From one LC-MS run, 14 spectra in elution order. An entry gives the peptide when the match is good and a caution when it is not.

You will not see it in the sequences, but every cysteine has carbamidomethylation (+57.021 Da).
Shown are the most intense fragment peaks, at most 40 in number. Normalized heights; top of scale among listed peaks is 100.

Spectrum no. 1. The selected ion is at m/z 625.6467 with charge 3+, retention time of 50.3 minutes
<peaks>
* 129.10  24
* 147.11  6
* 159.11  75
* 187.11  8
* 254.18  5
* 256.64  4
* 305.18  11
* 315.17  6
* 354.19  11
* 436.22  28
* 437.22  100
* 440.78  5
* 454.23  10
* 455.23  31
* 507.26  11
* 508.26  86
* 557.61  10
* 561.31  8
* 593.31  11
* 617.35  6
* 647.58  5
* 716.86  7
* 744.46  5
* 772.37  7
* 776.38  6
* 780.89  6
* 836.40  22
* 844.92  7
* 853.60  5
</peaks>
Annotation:
147.11: y1 +K
305.18: y3 +SA
776.38: y7
716.86: y13(2+)
780.89: y14(2+) +Q
844.92: y15(2+) +Q
187.11: b2 +SV
315.17: b3 +Q
129.10: y1-18
772.37: y14-17(2+)
836.40: y15-17(2+)
159.11: a2
Plausible peptides: {"SVQQNNSNKVDNLESAK": "90%"}

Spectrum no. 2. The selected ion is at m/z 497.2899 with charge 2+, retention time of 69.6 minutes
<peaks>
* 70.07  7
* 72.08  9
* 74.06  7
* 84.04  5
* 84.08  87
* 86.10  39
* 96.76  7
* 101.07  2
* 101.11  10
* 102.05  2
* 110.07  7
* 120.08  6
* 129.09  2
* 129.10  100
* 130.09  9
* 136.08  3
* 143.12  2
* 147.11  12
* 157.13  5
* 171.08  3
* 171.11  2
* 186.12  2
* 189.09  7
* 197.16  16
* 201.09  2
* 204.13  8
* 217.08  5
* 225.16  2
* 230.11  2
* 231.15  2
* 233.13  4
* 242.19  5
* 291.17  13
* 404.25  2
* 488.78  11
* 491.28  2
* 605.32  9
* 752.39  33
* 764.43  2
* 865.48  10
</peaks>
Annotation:
147.11: y1 +K
752.39: y6
865.48: y7 +I
242.19: b2 +KI
129.10: y1-18
130.09: y1-17
225.16: b2-17
101.11: a1
488.78: parent-17(2+)
84.04: Imm-E-18
84.08: Imm-K-17
86.10: Imm-L/I
102.05: Imm-E
136.08: Imm-Y
Plausible peptides: {"KIKEAYNK": "50%", "FNLKSLSGK": "20%", "another sequence or form": "30%"}

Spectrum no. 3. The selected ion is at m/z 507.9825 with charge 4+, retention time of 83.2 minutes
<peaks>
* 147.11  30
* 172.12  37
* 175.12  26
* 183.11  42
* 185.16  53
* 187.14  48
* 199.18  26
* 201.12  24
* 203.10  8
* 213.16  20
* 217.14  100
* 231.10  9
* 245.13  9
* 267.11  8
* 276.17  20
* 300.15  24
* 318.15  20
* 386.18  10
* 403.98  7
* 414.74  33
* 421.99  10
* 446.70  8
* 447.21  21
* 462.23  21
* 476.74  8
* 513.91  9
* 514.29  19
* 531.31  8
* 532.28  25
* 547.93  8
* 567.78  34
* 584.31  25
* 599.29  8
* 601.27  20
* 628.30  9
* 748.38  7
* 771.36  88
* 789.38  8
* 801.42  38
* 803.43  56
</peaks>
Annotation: none made
Plausible peptides: unidentified

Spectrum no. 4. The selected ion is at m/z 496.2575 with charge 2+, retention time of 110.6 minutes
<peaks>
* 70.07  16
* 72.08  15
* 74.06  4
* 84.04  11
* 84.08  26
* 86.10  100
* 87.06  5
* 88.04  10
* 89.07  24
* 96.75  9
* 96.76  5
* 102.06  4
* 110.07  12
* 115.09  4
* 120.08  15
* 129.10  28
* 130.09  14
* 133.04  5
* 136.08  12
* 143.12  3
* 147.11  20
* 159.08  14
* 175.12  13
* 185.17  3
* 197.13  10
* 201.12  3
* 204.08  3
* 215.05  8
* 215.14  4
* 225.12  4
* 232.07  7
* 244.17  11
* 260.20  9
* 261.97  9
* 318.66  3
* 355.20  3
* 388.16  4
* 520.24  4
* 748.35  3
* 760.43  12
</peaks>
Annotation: none made
Plausible peptides: not identified

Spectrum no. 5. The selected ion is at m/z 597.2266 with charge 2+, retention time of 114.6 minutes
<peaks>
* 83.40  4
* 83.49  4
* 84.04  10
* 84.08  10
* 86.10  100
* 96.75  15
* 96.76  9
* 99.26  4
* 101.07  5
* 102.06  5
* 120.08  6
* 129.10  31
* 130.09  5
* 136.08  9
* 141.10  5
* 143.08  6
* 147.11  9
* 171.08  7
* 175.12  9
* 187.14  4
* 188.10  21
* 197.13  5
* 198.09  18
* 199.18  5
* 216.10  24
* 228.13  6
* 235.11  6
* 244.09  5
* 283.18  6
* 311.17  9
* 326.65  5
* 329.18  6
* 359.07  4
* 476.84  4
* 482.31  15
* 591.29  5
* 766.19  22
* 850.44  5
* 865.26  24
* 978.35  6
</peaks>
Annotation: none made
Plausible peptides: no peptide assigned

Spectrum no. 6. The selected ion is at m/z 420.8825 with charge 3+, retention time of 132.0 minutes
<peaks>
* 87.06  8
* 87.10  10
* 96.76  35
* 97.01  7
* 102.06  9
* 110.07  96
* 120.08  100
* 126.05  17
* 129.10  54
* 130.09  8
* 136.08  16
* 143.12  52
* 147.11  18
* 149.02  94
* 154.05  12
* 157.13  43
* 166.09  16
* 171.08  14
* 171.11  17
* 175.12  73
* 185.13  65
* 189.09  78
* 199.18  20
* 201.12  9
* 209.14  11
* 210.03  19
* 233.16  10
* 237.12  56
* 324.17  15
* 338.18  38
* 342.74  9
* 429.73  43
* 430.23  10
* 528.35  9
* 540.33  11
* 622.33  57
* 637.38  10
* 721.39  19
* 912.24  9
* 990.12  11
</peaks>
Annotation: none made
Plausible peptides: unassigned

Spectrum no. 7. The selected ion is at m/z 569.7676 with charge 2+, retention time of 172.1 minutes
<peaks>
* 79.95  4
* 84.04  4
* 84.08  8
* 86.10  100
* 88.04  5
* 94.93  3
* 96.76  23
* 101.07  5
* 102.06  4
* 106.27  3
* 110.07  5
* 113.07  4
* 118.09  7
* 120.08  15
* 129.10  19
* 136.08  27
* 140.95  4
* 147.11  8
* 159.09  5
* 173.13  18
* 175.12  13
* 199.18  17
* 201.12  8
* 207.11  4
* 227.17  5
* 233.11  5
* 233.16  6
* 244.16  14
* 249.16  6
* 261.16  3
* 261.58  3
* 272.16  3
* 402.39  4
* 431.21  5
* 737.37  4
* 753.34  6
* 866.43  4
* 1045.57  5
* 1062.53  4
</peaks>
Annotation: none made
Plausible peptides: not identified

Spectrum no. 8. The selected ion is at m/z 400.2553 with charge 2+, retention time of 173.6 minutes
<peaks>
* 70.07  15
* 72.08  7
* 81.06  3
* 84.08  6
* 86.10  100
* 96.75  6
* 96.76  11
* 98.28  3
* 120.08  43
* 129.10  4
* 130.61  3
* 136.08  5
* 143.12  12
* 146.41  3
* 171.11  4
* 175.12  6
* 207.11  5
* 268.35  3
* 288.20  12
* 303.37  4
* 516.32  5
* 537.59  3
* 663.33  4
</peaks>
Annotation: none made
Plausible peptides: none found

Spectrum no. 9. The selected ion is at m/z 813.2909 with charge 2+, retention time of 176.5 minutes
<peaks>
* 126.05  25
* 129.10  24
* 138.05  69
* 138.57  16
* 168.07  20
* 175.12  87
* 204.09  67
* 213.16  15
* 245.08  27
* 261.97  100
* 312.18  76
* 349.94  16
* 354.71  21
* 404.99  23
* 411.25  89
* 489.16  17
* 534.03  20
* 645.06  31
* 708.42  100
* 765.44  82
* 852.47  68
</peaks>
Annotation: none made
Plausible peptides: not identified

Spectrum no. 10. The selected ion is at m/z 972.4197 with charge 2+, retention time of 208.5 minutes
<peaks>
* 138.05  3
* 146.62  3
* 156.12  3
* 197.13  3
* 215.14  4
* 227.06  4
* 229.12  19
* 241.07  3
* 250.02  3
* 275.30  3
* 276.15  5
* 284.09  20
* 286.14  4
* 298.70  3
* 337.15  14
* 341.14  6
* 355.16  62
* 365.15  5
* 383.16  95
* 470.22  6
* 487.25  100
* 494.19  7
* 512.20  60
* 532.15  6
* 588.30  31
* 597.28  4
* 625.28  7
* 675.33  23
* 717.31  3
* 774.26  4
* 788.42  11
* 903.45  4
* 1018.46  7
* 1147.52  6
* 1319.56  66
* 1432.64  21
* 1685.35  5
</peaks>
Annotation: none made
Plausible peptides: no confident match

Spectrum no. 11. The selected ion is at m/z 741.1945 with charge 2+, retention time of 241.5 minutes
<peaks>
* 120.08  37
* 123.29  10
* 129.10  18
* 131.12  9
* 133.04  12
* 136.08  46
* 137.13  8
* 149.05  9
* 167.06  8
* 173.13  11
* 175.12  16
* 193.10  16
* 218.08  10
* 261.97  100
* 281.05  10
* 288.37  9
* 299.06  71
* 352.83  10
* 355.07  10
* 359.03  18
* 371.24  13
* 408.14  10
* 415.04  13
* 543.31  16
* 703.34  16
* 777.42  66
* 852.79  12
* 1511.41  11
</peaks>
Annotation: none made
Plausible peptides: unknown

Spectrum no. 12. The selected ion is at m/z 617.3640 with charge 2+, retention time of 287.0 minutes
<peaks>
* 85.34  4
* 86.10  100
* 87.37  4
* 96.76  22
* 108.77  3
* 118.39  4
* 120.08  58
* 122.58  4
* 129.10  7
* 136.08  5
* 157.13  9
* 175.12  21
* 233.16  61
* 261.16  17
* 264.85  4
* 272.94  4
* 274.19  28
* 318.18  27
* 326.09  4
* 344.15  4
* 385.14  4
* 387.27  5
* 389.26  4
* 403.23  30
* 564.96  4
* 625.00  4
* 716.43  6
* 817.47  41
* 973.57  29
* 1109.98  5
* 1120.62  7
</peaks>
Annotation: none made
Plausible peptides: no confident match

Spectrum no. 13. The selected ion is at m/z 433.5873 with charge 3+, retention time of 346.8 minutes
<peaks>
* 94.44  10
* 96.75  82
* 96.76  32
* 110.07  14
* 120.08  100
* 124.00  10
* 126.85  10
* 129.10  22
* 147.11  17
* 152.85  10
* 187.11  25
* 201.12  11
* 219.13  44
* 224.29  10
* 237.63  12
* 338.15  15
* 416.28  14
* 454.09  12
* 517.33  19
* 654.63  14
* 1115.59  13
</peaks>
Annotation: none made
Plausible peptides: no confident match

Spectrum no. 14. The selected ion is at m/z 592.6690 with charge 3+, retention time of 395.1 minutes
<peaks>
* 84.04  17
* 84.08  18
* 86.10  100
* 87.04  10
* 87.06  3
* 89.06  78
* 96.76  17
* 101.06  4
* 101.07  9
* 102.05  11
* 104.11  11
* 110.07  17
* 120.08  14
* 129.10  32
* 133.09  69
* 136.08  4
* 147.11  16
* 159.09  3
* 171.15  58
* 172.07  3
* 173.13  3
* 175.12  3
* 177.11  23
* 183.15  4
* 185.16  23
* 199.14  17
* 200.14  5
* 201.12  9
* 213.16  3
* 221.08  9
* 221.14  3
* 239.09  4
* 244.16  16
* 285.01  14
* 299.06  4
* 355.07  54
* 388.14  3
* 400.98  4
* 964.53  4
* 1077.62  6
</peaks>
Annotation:
147.11: y1 +K
244.16: y2 +P
964.53: y8
1077.62: y9 +L
199.14: b2 +VV
129.10: y1-18
171.15: a2
388.14: int NGSE
84.04: Imm-E-18
84.08: Imm-K-17
86.10: Imm-L/I
87.06: Imm-N
102.05: Imm-E
110.07: Imm-H
Plausible peptides: {"VVNGSEILEVLHELPK": "70%", "another sequence or form": "30%"}

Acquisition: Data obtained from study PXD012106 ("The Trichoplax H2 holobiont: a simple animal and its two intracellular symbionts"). Taxon: Trichoplax sp. H2. The digest was prepared with trypsin. Fragmentation by HCD; spectra measured on Q Exactive.